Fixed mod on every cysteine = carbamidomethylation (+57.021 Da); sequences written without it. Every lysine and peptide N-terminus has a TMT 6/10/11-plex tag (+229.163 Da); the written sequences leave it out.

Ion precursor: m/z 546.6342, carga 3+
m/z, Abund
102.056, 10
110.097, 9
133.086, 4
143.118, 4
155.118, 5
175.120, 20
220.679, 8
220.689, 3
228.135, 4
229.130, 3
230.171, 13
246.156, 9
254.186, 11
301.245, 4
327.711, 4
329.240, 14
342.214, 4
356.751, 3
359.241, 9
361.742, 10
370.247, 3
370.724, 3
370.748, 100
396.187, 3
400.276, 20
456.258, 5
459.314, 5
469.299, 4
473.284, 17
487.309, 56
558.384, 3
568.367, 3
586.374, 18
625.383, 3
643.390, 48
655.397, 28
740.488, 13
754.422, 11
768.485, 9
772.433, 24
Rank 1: VASVS(+79.97)LEGLNLAR
Match probability: 70%
Runners-up: VAS(+79.97)VSLEGLNLAR - 30%
Protein match: Liprin-alpha-2 (Ppfia2, Q8BSS9)
Residues: 685-697
Precursor neutral mass: 1636.881 Da
Ions assigned, taking the likeliest candidate: 175.12: y1, 246.16: y2, 359.24: y3, 473.28: y4, 643.39: y6, 772.43: y7, 329.24: b1, 400.28: b2, 487.31: b3, 586.37: b4, 229.13: y2-NH3, 342.21: y3-NH3, 456.26: y4-NH3, 754.42: y7-H2O, 469.30: b3-H2O, 568.37: b4-H2O, 655.40: b5-H3PO4, 768.49: b6-H3PO4, 301.25: a1, 459.31: a3, 558.38: a4, 228.14: int LN, 102.06: imm(E), 230.17: cleaved tag

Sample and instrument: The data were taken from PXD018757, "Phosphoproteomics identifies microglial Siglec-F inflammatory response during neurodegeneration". The sample was taken from Mus musculus. Enzyme used for proteolysis: trypsin. Fragmentation: HCD.